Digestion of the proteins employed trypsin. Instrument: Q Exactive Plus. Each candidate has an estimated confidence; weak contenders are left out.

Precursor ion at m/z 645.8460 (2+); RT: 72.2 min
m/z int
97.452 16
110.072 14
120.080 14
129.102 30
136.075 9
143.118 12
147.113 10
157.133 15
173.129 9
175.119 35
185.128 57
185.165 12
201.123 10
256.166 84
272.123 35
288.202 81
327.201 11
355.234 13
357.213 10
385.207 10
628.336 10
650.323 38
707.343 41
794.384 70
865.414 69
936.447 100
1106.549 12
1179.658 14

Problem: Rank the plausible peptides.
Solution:
1. ALAVAASGPGSSFR (prob. 99%)

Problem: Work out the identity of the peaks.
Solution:
- 175.119: y1+
- 650.323: y6+
- 707.343: y7+
- 794.384: y8+
- 865.414: y9+
- 936.447: y10+
- 1106.549: y12+
- 185.128: b2+
- 256.166: b3+
- 355.234: b4+
- 157.133: a2+
- 120.080: imm(F)

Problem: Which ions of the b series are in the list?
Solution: b2, b3 and b4.

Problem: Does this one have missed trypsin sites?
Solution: None present.